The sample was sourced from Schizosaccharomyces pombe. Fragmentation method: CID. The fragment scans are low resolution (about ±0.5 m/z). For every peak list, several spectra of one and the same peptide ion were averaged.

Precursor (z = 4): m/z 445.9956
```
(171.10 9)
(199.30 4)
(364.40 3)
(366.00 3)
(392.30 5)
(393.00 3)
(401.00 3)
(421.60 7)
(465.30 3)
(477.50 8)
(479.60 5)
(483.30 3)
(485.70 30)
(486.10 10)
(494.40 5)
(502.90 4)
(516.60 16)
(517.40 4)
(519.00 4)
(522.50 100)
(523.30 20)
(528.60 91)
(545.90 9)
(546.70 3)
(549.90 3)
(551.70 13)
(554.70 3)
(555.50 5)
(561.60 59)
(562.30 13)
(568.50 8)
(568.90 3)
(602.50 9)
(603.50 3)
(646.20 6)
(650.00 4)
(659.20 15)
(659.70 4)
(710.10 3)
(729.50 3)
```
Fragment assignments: 483.30 (y4), 646.20 (y5 +Y), 477.50 (y8^2+ +AVH), 602.50 (y10^2+ +IH), 659.20 (y11^2+ +I), 485.70 (y12^3+ +H), 528.60 (y13^3+ +E), 561.60 (y14^3+ +V), 199.30 (b2 +VV), 568.50 (b10^2+), 522.50 (y13-H2O^3+), 171.10 (a2), 545.90 (y9^2+ or b14^3+)
Putative peptide: VVEHIIHAVHYAHQK (very high, 99%)
Formula: C82H125N25O20
Share of listed intensity explained: 69%
From protein: Probable acetyl-coenzyme A synthetase (SPCC191.02c, P78773)
Position in protein: 646-660